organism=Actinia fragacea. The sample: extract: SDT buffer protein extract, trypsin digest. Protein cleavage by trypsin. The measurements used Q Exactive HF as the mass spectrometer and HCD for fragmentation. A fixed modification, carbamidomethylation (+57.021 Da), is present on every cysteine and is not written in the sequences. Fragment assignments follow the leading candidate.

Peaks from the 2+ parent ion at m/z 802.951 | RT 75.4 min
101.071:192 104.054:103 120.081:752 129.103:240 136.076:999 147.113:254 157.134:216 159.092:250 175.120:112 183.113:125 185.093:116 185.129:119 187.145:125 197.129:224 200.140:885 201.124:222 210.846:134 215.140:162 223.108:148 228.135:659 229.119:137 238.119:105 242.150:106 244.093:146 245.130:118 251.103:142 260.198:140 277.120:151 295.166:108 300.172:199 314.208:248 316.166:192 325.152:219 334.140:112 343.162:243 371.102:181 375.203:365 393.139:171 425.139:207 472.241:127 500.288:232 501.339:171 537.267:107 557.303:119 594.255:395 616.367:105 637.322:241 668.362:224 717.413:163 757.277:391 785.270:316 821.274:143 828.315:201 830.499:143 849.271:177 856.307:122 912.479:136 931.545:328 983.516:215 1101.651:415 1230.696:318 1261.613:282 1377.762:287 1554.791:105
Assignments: y1+ +K (147.11), y2+ +L (260.20), y4+ +LQ (501.34), y5+ +D (616.37), y6+ +T (717.41), y7+ +L (830.50), y8+ +T (931.55), y10+ +GL (1101.65), y11+ +E (1230.70), y12+ +F (1377.76), b2+ +NL (228.14), b3+ +F (375.20), y1-H2O+ (129.10), a2+ (200.14), internal FEG (334.14), imm. Q (101.07), imm. F (120.08)
Potential peptides:
1. NLFEGLTLTDLQLK (confidence 99%)
Modifications: none | Chemical formula: C73H121N17O23 | Theoretical neutral mass: 1603.8821 Da | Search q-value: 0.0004 | Source protein: GrpE protein homolog (LOC116305516, A0A6P8IZZ6) | Protein positions: 151-164 | Residues the ladder does not order: N1-L2, G5-L6, L11-Q12